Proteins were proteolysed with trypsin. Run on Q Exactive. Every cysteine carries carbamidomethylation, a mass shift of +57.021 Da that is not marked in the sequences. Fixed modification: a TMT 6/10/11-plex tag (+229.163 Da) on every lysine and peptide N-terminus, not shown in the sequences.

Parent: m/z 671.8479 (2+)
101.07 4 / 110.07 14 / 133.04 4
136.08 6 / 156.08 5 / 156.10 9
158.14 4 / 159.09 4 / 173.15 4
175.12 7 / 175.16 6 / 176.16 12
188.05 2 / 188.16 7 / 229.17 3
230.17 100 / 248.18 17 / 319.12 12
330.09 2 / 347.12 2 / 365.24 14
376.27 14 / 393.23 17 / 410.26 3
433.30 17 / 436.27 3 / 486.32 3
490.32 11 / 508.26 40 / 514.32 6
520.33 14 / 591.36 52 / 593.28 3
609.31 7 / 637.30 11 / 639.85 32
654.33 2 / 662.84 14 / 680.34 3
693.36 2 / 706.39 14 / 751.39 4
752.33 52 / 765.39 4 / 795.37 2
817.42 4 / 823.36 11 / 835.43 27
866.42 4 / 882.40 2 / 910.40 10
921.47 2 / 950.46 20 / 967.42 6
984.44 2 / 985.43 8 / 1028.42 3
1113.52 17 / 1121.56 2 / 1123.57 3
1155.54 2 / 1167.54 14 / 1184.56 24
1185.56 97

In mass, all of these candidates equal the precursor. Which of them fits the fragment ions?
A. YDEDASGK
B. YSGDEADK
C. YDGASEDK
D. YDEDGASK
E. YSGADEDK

Answer: A, YDEDASGK.

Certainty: 0.99
Annotated peaks:
ion	m/z
Imm-Y	136.08
tag ion	230.17
a1	365.24
y1	376.27
b1	393.23
y2	433.30
b2	508.26
y3	520.33
y4	591.36
a3	609.31
b3	637.30
prec-18(2+)	662.84
y5	706.39
b4	752.33
a5	795.37
y6-18	817.42
b5	823.36
y6	835.43
a6	882.40
b6	910.40
y7	950.46
b7	967.42